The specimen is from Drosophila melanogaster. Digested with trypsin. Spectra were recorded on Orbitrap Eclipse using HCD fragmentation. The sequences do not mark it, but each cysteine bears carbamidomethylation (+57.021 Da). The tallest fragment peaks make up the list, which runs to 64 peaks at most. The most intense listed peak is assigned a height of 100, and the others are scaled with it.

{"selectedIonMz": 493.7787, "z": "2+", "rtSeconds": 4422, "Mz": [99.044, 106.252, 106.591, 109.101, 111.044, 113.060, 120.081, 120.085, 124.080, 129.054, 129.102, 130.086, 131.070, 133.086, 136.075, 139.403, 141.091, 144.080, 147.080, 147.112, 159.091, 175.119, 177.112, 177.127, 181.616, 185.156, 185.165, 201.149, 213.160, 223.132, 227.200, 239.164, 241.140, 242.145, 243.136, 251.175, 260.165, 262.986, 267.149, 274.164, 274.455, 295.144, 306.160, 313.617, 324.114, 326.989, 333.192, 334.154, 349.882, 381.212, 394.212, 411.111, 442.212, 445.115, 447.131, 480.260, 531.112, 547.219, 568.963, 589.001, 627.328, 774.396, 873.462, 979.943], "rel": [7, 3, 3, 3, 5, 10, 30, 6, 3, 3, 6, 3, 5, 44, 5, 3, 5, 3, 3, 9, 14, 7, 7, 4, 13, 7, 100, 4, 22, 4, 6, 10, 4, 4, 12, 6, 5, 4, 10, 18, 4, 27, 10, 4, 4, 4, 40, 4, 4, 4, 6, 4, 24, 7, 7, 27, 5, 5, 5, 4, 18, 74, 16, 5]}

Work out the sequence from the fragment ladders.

The precursor m/z of 493.7787 at charge 2+ translates to a neutral mass of 985.543 Da.

Start at 19.018 (water plus a proton) and follow the y series from the C-terminus:
y1 147.112: +128.094 = K
y2 333.192: +186.080 = W
y3 480.260: +147.068 = F
y4 627.328: +147.068 = F
y5 774.396: +147.068 = F
y6 873.462: +99.066 = V
Whole peptide (MH+) minus the last y ion: 113.09 = L/I

The peptide matched here is LVFFFWK; its mass is calculated as 985.543 Da. The masses do not tell L from I, so that choice is not read from the ladders.

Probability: 99%
Assigned peaks: {"120.081": "immonium F", "129.102": "y1-H2O", "130.086": "y1-NH3", "147.112": "y1", "159.091": "immonium W", "185.165": "a2", "213.160": "b2", "267.149": "FF-CO internal", "295.144": "FF internal", "306.160": "FW-CO internal", "333.192": "y2", "334.154": "FW internal", "394.212": "VFF internal", "442.212": "FFF internal", "480.260": "y3", "627.328": "y4", "774.396": "y5", "873.462": "y6"}